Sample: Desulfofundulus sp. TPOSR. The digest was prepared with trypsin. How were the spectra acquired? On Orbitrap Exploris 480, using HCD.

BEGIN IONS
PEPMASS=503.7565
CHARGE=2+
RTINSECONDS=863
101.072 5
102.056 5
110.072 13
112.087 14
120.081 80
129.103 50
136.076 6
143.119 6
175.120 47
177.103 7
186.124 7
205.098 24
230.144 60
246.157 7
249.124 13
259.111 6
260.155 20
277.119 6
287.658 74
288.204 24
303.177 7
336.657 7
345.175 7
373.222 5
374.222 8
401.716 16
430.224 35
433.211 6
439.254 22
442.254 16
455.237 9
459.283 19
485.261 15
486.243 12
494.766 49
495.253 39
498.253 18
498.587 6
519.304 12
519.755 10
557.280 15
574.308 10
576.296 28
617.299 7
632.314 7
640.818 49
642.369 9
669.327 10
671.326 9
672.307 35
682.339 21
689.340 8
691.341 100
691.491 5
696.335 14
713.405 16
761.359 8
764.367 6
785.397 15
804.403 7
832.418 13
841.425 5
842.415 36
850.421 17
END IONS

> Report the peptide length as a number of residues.
Length: 9 residues.

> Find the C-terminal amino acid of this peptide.
It is arginine (R).

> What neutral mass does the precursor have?
A neutral mass of 1005.498 Da follows from (m/z − 1.00728) × 2.

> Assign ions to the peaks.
{"imm(R-17)": 112.087, "imm(F)": 120.081, "y1": 175.120, "a2": 177.103, "b2": 205.098, "y4(2+)": 230.144, "y2": 246.157, "y5(2+)": 287.658, "y6-17(2+)": 336.657, "y6(2+)": 345.175, "y7(2+)": 401.716, "y8(2+)": 430.224, "b4": 433.211, "y4-17": 442.254, "y4": 459.283, "y5-17": 557.280, "y5": 574.308, "y6-18": 671.326, "y6-17": 672.307, "y6": 689.340, "b7": 761.359, "y7-17": 785.397, "y8-18": 841.425, "y8-17": 842.415}

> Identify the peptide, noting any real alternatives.
FGLDDGRAR - probable, 90%

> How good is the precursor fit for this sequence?
By calculation the m/z is 503.7569, which means an error of -0.7 ppm.